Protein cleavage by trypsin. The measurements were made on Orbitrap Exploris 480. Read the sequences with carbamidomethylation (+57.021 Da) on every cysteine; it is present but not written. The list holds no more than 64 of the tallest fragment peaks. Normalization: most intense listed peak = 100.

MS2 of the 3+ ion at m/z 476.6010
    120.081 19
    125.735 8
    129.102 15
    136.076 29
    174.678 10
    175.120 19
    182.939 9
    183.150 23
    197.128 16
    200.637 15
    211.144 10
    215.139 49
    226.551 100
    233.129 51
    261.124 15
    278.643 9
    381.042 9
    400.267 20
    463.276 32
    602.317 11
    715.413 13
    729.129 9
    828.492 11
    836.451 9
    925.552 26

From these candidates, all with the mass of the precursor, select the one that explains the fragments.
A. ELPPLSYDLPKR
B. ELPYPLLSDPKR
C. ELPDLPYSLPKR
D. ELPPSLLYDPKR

B (ELPYPLLSDPKR). The number of matched b and y ions is 3 for A, 8 for B, 3 for C and 3 for D.

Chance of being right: 99%
Annotation: Y immonium (136.076), y1 (175.120), LP-CO internal (183.150), y3++ (200.637), LP internal (211.144), a2 (215.139), PY-CO internal (233.129), PY internal (261.124), y3 (400.267), y8++ (463.276), y5 (602.317), y6 (715.413), y7 (828.492), y8 (925.552)